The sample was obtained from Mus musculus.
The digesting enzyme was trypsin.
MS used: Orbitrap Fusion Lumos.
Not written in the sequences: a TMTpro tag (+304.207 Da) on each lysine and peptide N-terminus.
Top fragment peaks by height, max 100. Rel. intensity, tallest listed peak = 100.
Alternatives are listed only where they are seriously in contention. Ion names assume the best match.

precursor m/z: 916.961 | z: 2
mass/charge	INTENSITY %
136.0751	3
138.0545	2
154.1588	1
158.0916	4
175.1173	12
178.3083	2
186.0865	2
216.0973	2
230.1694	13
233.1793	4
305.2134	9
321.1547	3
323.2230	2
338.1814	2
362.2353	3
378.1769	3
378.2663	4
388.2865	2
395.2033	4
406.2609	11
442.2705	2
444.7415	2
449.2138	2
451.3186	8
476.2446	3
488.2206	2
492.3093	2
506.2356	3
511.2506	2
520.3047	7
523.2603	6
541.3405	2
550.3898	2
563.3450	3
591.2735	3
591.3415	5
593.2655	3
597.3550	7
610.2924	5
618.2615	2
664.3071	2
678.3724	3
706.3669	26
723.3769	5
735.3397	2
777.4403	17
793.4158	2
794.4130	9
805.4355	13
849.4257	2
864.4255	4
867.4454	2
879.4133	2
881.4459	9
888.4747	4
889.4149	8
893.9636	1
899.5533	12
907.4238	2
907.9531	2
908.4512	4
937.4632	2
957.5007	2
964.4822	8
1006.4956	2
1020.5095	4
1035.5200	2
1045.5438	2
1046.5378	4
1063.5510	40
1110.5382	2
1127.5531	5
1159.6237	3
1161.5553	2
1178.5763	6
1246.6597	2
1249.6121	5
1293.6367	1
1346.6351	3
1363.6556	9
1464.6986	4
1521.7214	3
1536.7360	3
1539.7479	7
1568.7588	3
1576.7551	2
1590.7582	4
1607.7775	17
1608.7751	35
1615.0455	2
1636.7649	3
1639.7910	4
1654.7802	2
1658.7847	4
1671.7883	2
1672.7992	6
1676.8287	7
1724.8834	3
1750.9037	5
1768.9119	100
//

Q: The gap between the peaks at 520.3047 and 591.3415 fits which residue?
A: Gap: 71.0368 | Match: alanine (A) | Residue mass: 71.0371

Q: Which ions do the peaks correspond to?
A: y(1) (175.12); y(2) (338.18); y(3) (395.20); y(4) (523.26); y(5) (610.29); y(6) (723.38); y(7) (794.41); y(8) (881.45); y(10) (1127.55); b(1) (406.26); b(2) (520.30); b(3) (591.34); b(4) (706.37); b(5) (805.44); b(8) (1110.54); b(13) (1658.78); y(1)-NH3 (158.09); y(2)-NH3 (321.15); y(3)-NH3 (378.18); y(4)-NH3 (506.24); y(5)-NH3 (593.27); y(8)-NH3 (864.43); y(9)-CH4SO (964.48); y(10)-CH4SO (1063.55); y(11)-CH4SO (1178.58); y(12)-CH4SO (1249.61); y(13)-CH4SO (1363.66); b(6)-CH4SO (888.47); b(8)-CH4SO (1046.54); b(9)-CH4SO (1159.62); b(10)-CH4SO (1246.66); b(10)-NH3 (1293.64); a(1) (378.27); a(2) (492.31); a(3) (563.35); a(4) (678.37); a(5) (777.44); precursor-H2O²⁺ (907.95); precursor-NH3²⁺ (908.45); imm(Y) (136.08); whole tag (305.21)

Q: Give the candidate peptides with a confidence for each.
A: TNADVM[+15.9949]SALSQGYR (0.99)

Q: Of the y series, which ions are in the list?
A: y1, y2, y3, y4, y5, y6, y7, y8 and y10.